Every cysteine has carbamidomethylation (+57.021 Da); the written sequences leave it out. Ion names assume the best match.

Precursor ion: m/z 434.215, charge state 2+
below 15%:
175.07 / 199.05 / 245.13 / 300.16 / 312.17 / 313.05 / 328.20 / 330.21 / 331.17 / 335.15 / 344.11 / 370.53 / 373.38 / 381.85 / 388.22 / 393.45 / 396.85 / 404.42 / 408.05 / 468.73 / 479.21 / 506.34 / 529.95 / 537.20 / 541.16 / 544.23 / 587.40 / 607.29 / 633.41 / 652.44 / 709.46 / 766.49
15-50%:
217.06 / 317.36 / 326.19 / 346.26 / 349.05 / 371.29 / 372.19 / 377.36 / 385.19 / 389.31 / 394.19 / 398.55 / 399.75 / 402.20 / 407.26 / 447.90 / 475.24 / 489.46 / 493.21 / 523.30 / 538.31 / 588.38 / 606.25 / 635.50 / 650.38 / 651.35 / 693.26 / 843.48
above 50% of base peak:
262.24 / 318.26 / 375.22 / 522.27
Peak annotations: 175.07 -> y1+ +R, 262.24 -> y2+ +S, 375.22 -> y3+ +L, 522.27 -> y4+ +F, 651.35 -> y5+ +E, 326.19 -> y5++, 217.06 -> b2+ +SE, 346.26 -> b3+ +E, 493.21 -> b4+ +F, 606.25 -> b5+ +L, 693.26 -> b6+ +S, 245.13 -> y2-NH3+, 199.05 -> b2-H2O+, 328.20 -> b3-H2O+, 318.26 -> a3+, 523.30 -> y4+ isotope, 607.29 -> b5+ isotope, 652.44 -> y5+ isotope
Putative peptide: SEEFLSR
Estimated probability: 98%
Mods: none | Elemental formula: C37H58N10O14 | Calculated monoisotopic mass: 866.4134 Da | Share of listed intensity explained: 43% | Backbone bonds with an ion: 5 of 6 | Taxon: Homo sapiens

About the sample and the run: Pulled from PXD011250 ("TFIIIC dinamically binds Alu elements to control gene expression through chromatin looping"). Origin (species): Homo sapiens. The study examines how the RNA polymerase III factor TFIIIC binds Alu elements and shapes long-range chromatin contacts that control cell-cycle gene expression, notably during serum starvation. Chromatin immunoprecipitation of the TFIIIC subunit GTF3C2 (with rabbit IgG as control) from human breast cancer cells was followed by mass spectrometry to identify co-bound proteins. Conditions of this sample: extract: chromatin immunoprecipitation, on-bead tryptic digest. Digestion enzyme: trypsin. Note that the data were acquired on LTQ Orbitrap Velos with CID fragmentation. Fragment tolerance: 0.5 m/z.